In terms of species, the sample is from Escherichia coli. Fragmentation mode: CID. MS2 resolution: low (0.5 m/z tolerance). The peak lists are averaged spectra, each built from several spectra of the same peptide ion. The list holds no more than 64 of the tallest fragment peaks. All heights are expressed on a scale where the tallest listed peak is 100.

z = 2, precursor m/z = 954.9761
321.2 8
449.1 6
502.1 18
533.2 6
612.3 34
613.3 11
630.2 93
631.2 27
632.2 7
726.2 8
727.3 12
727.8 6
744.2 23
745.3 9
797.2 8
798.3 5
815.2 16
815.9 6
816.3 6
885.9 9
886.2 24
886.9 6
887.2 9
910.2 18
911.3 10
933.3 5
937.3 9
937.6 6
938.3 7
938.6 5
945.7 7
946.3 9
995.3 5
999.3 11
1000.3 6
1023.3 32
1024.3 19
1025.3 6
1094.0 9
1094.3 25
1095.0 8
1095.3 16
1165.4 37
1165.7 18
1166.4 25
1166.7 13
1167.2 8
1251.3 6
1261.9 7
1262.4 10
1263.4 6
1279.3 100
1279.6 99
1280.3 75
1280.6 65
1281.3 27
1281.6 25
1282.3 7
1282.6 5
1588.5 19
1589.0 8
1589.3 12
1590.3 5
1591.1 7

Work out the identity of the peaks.
321.2 [y3 +SSK], 533.2 [y5 +PD], 630.2 [y6 +P], 744.2 [y7 +N], 815.2 [y8 +A], 886.2 [y9 +A], 999.3 [y10 +L], 449.1 [b3 +RYE], 612.3 [b4 +Y], 910.2 [b7 +NAL], 1023.3 [b8 +L], 1094.3 [b9 +A], 1165.4 [b10 +A], 1279.3 [b11 +N], 1588.5 [b14 +PPD], 1262.4 [b11-NH3], 995.3 [a8], 945.7 [precursor-H2O²⁺], 613.3 [b4 isotope], 631.2 [y6 isotope], 745.3 [y7 isotope], 911.3 [b7 isotope], 1000.3 [y10 isotope], 1024.3 [b8 isotope], 1263.4 [b11-NH3 isotope]

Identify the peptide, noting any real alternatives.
{"RYEYNALLAANPPDSSK": "99%"}

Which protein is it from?
Signaling pathway modulator ZraP (zraP, P0AAA9), residues 70 to 86.

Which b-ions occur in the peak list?
b3, b4, b7, b8, b9, b10, b11 and b14.

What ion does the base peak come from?
Peak m/z 1279.3 -> b11: the first 11 residues (RYEYNALLAAN), charge 1+.